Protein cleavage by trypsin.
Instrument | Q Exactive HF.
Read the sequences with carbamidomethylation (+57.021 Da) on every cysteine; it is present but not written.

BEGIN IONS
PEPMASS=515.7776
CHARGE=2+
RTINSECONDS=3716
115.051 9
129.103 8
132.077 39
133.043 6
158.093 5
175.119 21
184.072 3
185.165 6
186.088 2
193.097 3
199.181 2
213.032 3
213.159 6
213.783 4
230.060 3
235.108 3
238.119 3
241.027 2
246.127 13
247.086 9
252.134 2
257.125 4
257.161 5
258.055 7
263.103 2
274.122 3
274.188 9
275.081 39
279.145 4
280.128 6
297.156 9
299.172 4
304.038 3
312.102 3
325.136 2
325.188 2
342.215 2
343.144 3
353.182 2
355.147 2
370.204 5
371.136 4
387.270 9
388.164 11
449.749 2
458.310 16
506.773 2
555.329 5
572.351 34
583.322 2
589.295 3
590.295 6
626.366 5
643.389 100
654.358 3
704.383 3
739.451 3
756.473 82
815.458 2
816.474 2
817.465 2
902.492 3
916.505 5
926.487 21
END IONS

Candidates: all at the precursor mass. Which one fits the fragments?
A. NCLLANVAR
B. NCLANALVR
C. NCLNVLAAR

Choice B, NCLANALVR. Looking at matched b and y ions, we get 6 for A, 10 for B and 6 for C.

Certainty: 99%
Fragment matches:
175.119  y(1)
274.188  y(2)
387.270  y(3)
458.310  y(4)
572.351  y(5)
643.389  y(6)
756.473  y(7)
916.505  y(8)
275.081  b(2)
388.164  b(3)
158.093  y(1)-NH3
257.161  y(2)-NH3
555.329  y(5)-NH3
626.366  y(6)-NH3
739.451  y(7)-NH3
258.055  b(2)-NH3
371.136  b(3)-NH3
247.086  a(2)
506.773  precursor-H2O^2
185.165  internal-LV-CO
186.088  internal-AN
213.159  internal-LV
246.127  internal-CL-CO
257.125  internal-ANA
274.122  internal-CL
299.172  internal-LAN
133.043  imm C(cam)